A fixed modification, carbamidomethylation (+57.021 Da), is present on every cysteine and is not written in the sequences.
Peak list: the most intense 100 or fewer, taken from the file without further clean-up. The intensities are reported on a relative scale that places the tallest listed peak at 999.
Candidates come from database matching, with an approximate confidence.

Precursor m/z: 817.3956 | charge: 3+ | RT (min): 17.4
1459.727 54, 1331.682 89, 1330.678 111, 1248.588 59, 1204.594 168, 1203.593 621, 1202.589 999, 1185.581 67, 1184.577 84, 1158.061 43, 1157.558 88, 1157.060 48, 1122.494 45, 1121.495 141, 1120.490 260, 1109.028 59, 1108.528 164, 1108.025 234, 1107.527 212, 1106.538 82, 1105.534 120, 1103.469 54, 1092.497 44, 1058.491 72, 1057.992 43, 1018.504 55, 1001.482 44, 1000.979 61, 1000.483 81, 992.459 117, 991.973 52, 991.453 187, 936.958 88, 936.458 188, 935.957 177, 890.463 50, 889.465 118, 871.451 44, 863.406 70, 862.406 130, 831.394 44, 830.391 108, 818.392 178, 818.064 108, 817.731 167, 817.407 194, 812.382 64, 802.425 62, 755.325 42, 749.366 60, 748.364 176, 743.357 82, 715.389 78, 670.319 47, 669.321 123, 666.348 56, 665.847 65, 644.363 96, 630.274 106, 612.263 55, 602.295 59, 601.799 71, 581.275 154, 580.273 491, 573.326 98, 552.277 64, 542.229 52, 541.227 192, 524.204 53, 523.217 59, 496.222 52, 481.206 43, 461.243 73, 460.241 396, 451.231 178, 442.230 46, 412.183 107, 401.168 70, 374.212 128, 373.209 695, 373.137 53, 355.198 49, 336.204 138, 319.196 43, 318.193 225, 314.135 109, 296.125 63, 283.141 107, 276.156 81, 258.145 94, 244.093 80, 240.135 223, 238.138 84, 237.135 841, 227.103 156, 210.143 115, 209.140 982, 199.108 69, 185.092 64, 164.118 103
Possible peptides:
1. HVVDEPANEEKPSESSAALSPEK | 99%
Modifications: none | Formula: C103H164N28O41 | Monoisotopic mass: 2449.1609 Da | Matched intensity: 88% | Measured neutral mass: 2449.165 Da | Order taken from the database: P6-A7, S16-A17, E22-K23
Explained peaks:
y12 1202.589
a2 209.140
b2 237.135
y3 373.209
y12 iso1 1203.593
b5 580.273
y4 460.241
b10 1120.490
y21++ iso1 1108.025
b3-H2O 318.193
y21++ 1107.527
internal PANEE 541.227
y18++ iso1 936.458
b9 991.453
b4 451.231
y18++ 935.957
b7 748.364
y12 iso2 1204.594
y21++ iso2 1108.528
internal EP 227.103
b5 iso1 581.275
b10 iso1 1121.495
b3 336.204
b8 862.406
y3 iso1 374.212
internal PANEEK 669.321
y11 1105.534
y9 889.465
b9 iso1 992.459
a2 iso1 210.143
y13 1330.678
internal PSE 314.135
internal PAN 283.141
internal EPAN 412.183
y5 573.326
y6 644.363
y2-H2O 258.145
y13 iso1 1331.682
y22++ iso1 1157.558
y18++ iso2 936.958
b2 iso1 238.138
y12-H2O 1184.577
y11 iso1 1106.538
y19++ 1000.483
y2 276.156
internal NE 244.093
y4 iso1 461.243
y20++ iso1 1058.491
y12++ 601.799
b8 iso1 863.406
internal PSES 401.168
internal EP-CO 199.108
y12-H2O iso1 1185.581
y13++ 665.847
a5 552.277
internal PS 185.092
internal PSE-H2O 296.125
y8 802.425
y19++ iso1 1000.979
b7 iso1 749.366
y12++ iso1 602.295
b11 1248.588
y21++ iso3 1109.028
y13++ iso1 666.348
y10 1018.504
y14 1459.727
b10-NH3 1103.469
internal NEE 373.137
y19-NH3++ 991.973
internal PANEE iso1 542.229
y9 iso1 890.463
y3-H2O 355.198
y22++ 1157.060
internal PANEEK iso1 670.319
y4-H2O 442.230
b10 iso2 1122.494
a10 1092.497
y9-H2O 871.451
y19++ iso2 1001.482
b3-H2O iso1 319.196
y20++ 1057.992
y22++ iso2 1158.061

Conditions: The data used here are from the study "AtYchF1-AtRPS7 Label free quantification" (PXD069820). The specimen is from Arabidopsis thaliana. The sample: material: whole seedlings; time: 11 days old. Enzymatic digestion was performed using trypsin. Note that the data were acquired on Orbitrap Fusion Lumos with HCD fragmentation.